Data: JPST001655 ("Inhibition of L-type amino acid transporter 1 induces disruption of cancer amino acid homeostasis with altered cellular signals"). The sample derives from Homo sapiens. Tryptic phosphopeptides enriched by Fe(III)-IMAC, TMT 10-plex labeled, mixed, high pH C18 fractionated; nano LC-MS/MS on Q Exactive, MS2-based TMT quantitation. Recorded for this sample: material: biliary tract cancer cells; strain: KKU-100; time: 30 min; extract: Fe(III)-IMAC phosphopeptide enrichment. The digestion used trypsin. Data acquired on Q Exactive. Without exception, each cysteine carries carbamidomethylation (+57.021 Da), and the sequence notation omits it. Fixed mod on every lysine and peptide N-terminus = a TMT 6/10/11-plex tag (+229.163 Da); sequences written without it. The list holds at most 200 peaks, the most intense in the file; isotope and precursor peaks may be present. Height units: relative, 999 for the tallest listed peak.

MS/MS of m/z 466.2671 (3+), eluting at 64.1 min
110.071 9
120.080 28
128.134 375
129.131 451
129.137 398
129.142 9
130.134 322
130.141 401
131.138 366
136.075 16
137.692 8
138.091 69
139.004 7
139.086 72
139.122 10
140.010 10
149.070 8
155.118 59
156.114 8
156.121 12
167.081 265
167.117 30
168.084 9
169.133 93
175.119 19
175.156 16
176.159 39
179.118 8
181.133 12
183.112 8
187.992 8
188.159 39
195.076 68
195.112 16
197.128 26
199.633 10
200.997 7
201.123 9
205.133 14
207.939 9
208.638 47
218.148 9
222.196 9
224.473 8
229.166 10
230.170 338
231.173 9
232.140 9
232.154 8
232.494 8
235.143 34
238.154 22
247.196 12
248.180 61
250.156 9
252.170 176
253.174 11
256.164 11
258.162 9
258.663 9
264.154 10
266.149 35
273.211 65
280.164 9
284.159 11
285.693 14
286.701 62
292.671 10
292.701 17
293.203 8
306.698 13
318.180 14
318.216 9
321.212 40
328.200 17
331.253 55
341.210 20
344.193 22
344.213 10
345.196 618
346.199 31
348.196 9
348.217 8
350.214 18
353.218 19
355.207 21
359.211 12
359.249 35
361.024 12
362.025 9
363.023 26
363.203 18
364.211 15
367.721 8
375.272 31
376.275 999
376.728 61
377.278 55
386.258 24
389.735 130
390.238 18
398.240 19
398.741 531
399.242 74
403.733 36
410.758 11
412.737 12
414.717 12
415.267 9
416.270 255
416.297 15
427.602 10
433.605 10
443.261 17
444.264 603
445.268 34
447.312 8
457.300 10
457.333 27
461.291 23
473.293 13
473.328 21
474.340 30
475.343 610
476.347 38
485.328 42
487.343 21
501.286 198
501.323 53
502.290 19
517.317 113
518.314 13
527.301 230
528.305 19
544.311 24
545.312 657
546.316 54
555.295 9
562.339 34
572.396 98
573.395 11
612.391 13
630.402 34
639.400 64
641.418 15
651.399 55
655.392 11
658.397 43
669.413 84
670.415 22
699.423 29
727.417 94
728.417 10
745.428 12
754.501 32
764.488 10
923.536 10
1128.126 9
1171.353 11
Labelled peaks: 376.275 [y1], 475.343 [y2], 572.396 [y3], 286.701 [y3^2], 345.196 [b1], 444.264 [b2], 545.312 [b3], 658.397 [b4], 359.249 [y1-17], 457.333 [y2-18], 641.418 [y4-98], 321.212 [y4-98^2], 754.501 [y5-98], 527.301 [b3-18], 727.417 [b5-98], 923.536 [b7-98], 416.270 [a2], 517.317 [a3], 630.402 [a4], 433.605 [precursor-98^3], 169.133 [int. PV-28], 183.112 [int. VT-18], 197.128 [int. PV], 201.123 [int. VT], 230.170 [tag ion], 128.134 [reporter], 129.131 [reporter], 129.137 [reporter], 129.142 [reporter], 130.134 [reporter], 130.141 [reporter], 131.138 [reporter], 231.173 [tag ion M+1], 346.199 [b1 M+1], 377.278 [y1 M+1], 445.268 [b2 M+1], 476.347 [y2 M+1], 528.305 [b3-18 M+1], 546.316 [b3 M+1], 573.395 [y3 M+1], 728.417 [b5-98 M+1]
Peptide candidates:
1. DVTLS[Phospho]PVK (0.99)
Monoisotopic mass: 1395.7780 Da
Bond coverage: 7 of 7
Taxon: Homo sapiens
Order not fixed by the main ion series: none